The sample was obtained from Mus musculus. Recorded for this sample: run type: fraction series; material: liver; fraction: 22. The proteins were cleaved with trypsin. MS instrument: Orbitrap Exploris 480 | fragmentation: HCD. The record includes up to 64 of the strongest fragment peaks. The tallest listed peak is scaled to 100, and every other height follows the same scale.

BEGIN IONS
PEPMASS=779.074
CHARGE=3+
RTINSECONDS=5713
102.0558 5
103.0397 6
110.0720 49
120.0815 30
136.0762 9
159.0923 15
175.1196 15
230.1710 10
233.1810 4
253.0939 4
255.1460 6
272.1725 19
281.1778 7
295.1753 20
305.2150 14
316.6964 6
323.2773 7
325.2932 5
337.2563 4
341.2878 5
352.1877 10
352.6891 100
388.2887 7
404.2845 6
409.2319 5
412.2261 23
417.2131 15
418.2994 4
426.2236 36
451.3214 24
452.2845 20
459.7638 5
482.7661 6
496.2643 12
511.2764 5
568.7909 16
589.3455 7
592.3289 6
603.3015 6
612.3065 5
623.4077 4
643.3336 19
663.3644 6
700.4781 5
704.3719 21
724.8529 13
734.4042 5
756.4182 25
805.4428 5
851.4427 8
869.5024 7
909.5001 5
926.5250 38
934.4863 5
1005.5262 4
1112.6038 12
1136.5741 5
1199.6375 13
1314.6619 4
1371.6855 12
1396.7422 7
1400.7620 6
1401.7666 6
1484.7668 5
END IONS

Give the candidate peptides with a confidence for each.
(tmtpro)-FHDFLGDSWGILFSHPR
Reliability: 99%

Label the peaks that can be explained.
175.1196  y1
272.1725  y2
409.2319  y3
496.2643  y4
643.3336  y5
756.4182  y6
869.5024  y7
926.5250  y8
1112.6038  y9
1199.6375  y10
1314.6619  y11
1371.6855  y12
1484.7668  y13
452.2845  b1
589.3455  b2
295.1753  b2^2
704.3719  b3
352.6891  b3^2
851.4427  b4
426.2236  b4^2
482.7661  b5^2
511.2764  b6^2
1136.5741  b7
568.7909  b7^2
612.3065  b8^2
255.1460  y2-NH3
909.5001  y8-NH3
603.3015  b8-H2O^2
724.8529  b10-H2O^2
253.0939  int. HD
110.0720  Imm-H
120.0815  Imm-F
159.0923  Imm-W
305.2150  tag ion

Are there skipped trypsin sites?
Zero missed sites.

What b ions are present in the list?
b1, b2, b3, b4, b5, b6, b7 and b8.

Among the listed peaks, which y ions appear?
y1, y2, y3, y4, y5, y6, y7, y8, y9, y10, y11, y12 and y13.

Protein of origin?
Peroxiredoxin-6 (Prdx6, O08709), residues 25 to 41.